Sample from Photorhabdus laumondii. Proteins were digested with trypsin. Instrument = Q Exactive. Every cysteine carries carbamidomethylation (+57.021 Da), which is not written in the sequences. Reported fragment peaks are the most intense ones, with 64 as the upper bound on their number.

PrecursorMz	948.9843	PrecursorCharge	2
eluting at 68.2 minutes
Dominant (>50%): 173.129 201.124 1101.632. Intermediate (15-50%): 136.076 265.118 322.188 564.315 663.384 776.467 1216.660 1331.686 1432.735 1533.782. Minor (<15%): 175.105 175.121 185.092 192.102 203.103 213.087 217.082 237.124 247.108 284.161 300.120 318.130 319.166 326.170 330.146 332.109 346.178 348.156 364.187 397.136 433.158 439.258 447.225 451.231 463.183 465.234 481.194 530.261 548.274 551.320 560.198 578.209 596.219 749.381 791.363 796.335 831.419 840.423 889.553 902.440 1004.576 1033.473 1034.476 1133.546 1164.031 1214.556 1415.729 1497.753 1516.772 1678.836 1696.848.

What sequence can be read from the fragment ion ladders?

The precursor, m/z 948.9843 with charge state 2+, has neutral mass 1895.954 Da.

y series (read from the C-terminus; start 19.018, water plus a proton):
y1 175.121: +156.103 = R
y2 322.188: +147.067 = F
y3 451.231: +129.043 = E
y4 564.315: +113.084 = L/I
y5 663.384: +99.069 = V
y6 776.467: +113.083 = L/I
y7 889.553: +113.086 = L/I
y8 1004.576: +115.023 = D
y9 1101.632: +97.056 = P
y10 1216.660: +115.028 = D
y11 1331.686: +115.026 = D
y12 1432.735: +101.049 = T
y13 1533.782: +101.047 = T
y14 1696.848: +163.066 = Y
Last y ion to whole peptide (MH+): 200.11 = possibly L/I + S, or T + V

b series | from N-terminus | start H+ (1.007):
b2 201.124: +200.117 = possibly L/I + S, or T + V
b3 364.187: +163.063 = Y
b4 465.234: +101.047 = T
b 796.335: +331.101 = an unresolved gap

These singly charged ions give only part of the sequence: [gap 200.117]YTTDDPDLLVLEFR. L stands for leucine or isoleucine, which have the same mass.

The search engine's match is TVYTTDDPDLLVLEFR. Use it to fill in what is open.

Gap 200.117 -> TV (200.116)
Whole peptide: calculated 1895.952 Da, measured 1895.954.

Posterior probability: 99%
Explained peaks:
m/z 175.121: y_1 +R
m/z 322.188: y_2 +F
m/z 451.231: y_3 +E
m/z 564.315: y_4 +L
m/z 663.384: y_5 +V
m/z 776.467: y_6 +L
m/z 889.553: y_7 +L
m/z 1004.576: y_8 +D
m/z 1101.632: y_9 +P
m/z 551.320: y_9^2
m/z 1216.660: y_10 +D
m/z 1331.686: y_11 +D
m/z 1432.735: y_12 +T
m/z 1533.782: y_13 +T
m/z 1696.848: y_14 +Y
m/z 201.124: b_2 +TV
m/z 364.187: b_3 +Y
m/z 465.234: b_4 +T
m/z 796.335: b_7 +TDD
m/z 1678.836: y_14-H2O
m/z 346.178: b_3-H2O
m/z 447.225: b_4-H2O
m/z 548.274: b_5-H2O
m/z 173.129: a_2
m/z 175.105: internal-TT-CO
m/z 185.092: internal-DP-CO
m/z 203.103: internal-TT
m/z 213.087: internal-DP
m/z 217.082: internal-TD
m/z 237.124: internal-YT-CO
m/z 247.108: internal-YT-H2O
m/z 265.118: internal-YT
m/z 300.120: internal-TTD-H2O
m/z 318.130: internal-TTD
m/z 326.170: internal-PDL
m/z 332.109: internal-TDD
m/z 433.158: internal-TTDD
m/z 439.258: internal-PDLL
m/z 481.194: internal-YTTD
m/z 136.076: imm(Y)